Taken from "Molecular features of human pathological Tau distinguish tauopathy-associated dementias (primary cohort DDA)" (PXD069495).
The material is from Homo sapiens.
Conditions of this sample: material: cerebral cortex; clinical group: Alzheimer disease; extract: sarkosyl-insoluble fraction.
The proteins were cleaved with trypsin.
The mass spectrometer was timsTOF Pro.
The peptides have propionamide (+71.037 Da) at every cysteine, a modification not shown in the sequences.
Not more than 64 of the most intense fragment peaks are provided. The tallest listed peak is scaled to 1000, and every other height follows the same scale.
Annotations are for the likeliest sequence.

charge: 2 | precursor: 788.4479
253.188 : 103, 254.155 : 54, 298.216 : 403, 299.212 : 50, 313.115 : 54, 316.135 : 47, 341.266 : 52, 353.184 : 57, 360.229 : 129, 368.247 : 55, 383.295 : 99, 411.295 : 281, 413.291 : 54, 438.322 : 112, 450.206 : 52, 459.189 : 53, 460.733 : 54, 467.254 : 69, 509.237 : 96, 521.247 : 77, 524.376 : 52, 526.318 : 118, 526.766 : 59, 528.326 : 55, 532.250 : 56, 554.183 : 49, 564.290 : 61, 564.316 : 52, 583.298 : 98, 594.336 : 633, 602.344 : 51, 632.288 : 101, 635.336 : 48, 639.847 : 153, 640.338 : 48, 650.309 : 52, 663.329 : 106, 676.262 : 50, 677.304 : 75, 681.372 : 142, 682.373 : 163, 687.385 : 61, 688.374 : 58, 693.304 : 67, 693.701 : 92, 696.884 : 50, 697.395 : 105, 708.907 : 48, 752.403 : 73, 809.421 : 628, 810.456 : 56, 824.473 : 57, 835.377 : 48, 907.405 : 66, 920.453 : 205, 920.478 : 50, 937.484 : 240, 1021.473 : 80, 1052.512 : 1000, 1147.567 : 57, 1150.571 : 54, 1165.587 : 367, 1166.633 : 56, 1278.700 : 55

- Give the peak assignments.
  y(4) 360.229
y(6) 594.336
y(7) 681.372
y(8) 752.403
y(9) 809.421
y(10) 937.484
y(11) 1052.512
y(11)^2 526.766
y(12) 1165.587
y(12)^2 583.298
y(13) 1278.700
y(13)^2 639.847
b(3) 298.216
b(4) 411.295
b(5) 524.376
b(8) 824.473
y(10)-NH3 920.453
y(10)-NH3^2 460.733
y(12)-H2O 1147.567
y(14)-H2O^2 687.385

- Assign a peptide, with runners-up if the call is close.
  ALLLLDQGASPHAAAK [0.99]

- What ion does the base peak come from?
  m/z 1052.512 represents y(11), namely the last 11 residues (DQGASPHAAAK), charge 1+.

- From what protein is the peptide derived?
  Ankyrin-3 (ANK3, Q12955), residues 614 to 629.